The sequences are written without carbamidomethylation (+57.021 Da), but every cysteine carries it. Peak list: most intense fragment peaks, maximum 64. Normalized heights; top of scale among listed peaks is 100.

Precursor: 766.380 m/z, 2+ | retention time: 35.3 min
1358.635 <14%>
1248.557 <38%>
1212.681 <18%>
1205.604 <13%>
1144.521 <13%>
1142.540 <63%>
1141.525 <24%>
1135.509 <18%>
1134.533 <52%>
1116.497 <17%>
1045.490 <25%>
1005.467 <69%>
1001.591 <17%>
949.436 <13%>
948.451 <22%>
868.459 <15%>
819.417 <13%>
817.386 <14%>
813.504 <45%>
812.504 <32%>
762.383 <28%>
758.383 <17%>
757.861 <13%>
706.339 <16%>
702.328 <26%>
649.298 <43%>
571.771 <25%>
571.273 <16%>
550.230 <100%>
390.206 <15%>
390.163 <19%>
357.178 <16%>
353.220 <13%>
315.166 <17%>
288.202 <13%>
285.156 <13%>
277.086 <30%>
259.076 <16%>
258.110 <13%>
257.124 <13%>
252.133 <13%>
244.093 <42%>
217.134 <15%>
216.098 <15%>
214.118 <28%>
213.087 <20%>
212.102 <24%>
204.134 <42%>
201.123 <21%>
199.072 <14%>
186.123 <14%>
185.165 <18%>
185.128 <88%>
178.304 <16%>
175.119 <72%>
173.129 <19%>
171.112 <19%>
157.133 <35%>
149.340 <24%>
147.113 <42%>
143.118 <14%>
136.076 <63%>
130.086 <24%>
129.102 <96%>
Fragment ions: 147.113: y1+ +K, 204.134: y2+ +G, 550.230: y5+ +CGE, 649.298: y6+ +V, 762.383: y7+ +I, 948.451: y9+ +GE, 1005.467: y10+ +G, 1248.557: y12+ +NE, 185.128: b2+ +LA, 1142.540: b11+, 129.102: y1-H2O+, 130.086: y1-NH3+, 186.123: y2-H2O+, 315.166: y3-H2O+, 1116.497: y11-H2O+, 157.133: a2+, 757.861: p-NH3++, 244.093: int. EGG, 285.156: int. AVN, 357.178: int. GGEI
Plausible peptides: {"LAVNEGGEIVCGEGK": 0.90}
Modified residues: only the fixed ones
Chemical formula: C63H106N18O24S
Explained intensity: 46%
Neutral mass: 1530.745 Da
Order not fixed by the main ion series: L1-A2, N4-E5, G7-E8, G12-E13

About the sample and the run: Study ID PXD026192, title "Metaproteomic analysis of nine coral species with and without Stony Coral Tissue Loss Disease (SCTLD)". Metaproteomic survey of the coral holobiont in nine reef-building coral species sampled as apparently healthy colonies or colonies with Stony Coral Tissue Loss Disease (SCTLD), to find molecular traits of disease progression shared across species. The runs here cover six species. Conditions of this sample: organism: Meandrina meandrites; material: coral nubbin (tissue with skeleton). Digest: trypsin. The instrument in this experiment was Orbitrap Fusion Lumos.